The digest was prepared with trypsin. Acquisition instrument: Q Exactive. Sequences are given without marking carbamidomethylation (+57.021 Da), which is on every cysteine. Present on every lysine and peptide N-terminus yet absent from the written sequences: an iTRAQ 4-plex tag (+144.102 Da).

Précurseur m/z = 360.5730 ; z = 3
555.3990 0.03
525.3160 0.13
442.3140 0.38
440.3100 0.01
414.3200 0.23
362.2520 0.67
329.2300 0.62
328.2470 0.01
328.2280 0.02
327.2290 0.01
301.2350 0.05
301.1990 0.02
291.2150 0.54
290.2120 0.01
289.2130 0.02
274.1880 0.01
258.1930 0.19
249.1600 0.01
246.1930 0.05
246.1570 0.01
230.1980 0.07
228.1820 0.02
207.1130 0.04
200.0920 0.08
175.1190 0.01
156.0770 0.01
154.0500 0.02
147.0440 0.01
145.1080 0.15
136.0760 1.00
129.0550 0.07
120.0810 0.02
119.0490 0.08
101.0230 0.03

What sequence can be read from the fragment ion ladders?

The neutral mass is 1078.697 Da for the 3+ precursor at m/z 360.5730.

y series (read from the C-terminus; start 19.018, water plus a proton):
y1 291.2150: +272.1972 = K(+144.10)
y2 362.2520: +71.0370 = A
y3 525.3160: +163.0640 = Y
Spacing between the final y ion and MH+: 554.39 = a stretch of undetermined residues

b series, read from the N-terminus, beginning at a proton (1.007):
b1 258.1930: +257.1857 = L/I with the terminal +144.10
b2 329.2300: +71.0370 = A
b3 442.3140: +113.0840 = L/I
b4 555.3990: +113.0850 = L/I
Going from the last b ion to the whole peptide (MH+ minus water): 506.29 = a stretch of undetermined residues

Match = LAILYAK, mass (calc.) = 1078.699 Da. The ladders do not distinguish L from I.

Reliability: near certain, 99%
Fragment assignments: immonium Y = 136.0760, y_2 = 362.2520, b_2 = 329.2300, y_1 = 291.2150, b_3 = 442.3140, a_3 = 414.3200, b_1 = 258.1930, intact tag = 145.1080, y_3 = 525.3160, a_1 = 230.1980, a_2 = 301.2350, b_4 = 555.3990, y_1-NH3 = 274.1880